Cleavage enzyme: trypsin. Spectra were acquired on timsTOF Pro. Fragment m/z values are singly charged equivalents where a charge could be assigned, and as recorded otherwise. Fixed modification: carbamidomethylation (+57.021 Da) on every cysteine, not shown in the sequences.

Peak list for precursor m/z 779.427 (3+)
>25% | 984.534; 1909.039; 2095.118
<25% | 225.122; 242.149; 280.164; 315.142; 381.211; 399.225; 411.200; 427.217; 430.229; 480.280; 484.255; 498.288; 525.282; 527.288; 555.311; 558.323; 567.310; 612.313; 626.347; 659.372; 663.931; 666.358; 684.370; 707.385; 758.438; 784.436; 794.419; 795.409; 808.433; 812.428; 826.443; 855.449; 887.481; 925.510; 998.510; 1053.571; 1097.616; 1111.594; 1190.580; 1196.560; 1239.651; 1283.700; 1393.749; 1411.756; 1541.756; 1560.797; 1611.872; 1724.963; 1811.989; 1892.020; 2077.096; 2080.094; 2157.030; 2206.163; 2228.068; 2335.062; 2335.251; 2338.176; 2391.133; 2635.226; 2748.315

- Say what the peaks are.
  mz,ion
225.122,b2-NH3
242.149,b2
315.142,internal QW
399.225,internal PSLT
411.200,b3-NH3
427.217,internal PEVT
430.229,y4
484.255,y9-NH3^2+
498.288,internal PSLTV
525.282,b4
555.311,internal PEVTK
558.323,y5
612.313,b5
626.347,internal PSLTVQ
659.372,y6
707.385,b6-H2O
758.438,y7
808.433,b7-H2O
826.443,b7
887.481,y8
925.510,b8
984.534,y9
1053.571,b9
1097.616,y10
1239.651,b10
1283.700,y11
1393.749,y12-H2O
1411.756,y12
1611.872,y14
1724.963,y15
1811.989,y16
1892.020,y17-NH3
1909.039,y17
2077.096,y18-H2O
2095.118,y18
2206.163,y19-NH3

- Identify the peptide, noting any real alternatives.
  LQWPSLTVQWLPEVTKPEGK - 99%

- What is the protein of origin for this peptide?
  Histone-binding protein RBBP7 (Rbbp7, Q60973), residues 39 to 58.

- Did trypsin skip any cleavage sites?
  No missed sites.